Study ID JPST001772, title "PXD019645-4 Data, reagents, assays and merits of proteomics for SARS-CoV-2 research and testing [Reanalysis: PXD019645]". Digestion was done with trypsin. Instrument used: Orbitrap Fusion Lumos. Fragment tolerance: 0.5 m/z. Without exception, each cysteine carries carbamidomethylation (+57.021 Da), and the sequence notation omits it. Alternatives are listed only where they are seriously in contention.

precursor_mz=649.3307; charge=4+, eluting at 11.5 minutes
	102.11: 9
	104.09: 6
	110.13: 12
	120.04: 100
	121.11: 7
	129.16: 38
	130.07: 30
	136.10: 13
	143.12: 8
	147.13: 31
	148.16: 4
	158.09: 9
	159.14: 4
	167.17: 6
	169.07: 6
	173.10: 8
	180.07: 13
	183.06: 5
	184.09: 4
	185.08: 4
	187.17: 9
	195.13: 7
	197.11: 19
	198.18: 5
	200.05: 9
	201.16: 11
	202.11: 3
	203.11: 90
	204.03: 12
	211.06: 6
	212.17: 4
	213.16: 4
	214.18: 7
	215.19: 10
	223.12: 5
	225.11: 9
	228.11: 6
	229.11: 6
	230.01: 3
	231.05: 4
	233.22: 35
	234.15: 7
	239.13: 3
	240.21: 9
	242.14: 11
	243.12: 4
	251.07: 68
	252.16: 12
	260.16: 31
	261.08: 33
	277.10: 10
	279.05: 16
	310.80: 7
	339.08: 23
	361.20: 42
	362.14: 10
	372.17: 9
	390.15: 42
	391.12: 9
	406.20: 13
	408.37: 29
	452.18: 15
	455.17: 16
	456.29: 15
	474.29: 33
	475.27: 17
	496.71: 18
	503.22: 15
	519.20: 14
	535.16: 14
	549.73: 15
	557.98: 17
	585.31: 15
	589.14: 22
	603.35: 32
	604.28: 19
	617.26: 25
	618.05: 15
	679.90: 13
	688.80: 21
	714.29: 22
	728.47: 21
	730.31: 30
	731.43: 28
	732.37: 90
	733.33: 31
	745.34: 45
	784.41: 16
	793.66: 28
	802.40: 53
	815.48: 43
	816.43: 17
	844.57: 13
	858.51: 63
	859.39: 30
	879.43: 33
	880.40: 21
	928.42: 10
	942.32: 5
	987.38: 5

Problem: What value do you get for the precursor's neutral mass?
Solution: With 1.00728 as the proton mass, (m/z − 1.00728) × 4 = 2593.294 Da.

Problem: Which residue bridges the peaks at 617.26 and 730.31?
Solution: They sit 113.05 apart, and that matches leucine or isoleucine (L/I) (residue mass 113.08).

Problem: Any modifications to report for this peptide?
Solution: Yes: oxidation on M15.

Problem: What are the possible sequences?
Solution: FMNSHLQKPYEINLM[Oxidation]EELTLK - 99%

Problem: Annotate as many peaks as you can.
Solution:
104.09: Imm-M
110.13: Imm-H
120.04: Imm-F
129.16: y1-H2O
136.10: Imm-Y
147.13: y1
242.14: y2-H2O
251.07: a2
260.16: y2
261.08: b2-H2O
279.05: b2
361.20: y3
362.14: y3 M+1
452.18: a4
474.29: y4
496.71: y8 2+
585.31: y5-H2O
603.35: y5
617.26: b5
688.80: b11 2+
730.31: b6
732.37: y6
733.33: y6 M+1
745.34: b12 2+ or b18 3+
858.51: b14 2+ or b7
879.43: y7
880.40: y7 M+1

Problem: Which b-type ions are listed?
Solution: b2, b5, b6 and b11.

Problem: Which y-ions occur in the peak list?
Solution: y1, y2, y3, y4, y5, y6, y7 and y8.

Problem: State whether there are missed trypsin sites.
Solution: Count: 0.

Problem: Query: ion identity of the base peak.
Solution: Peak m/z 120.04 -> Imm-F: the immonium ion of phenylalanine.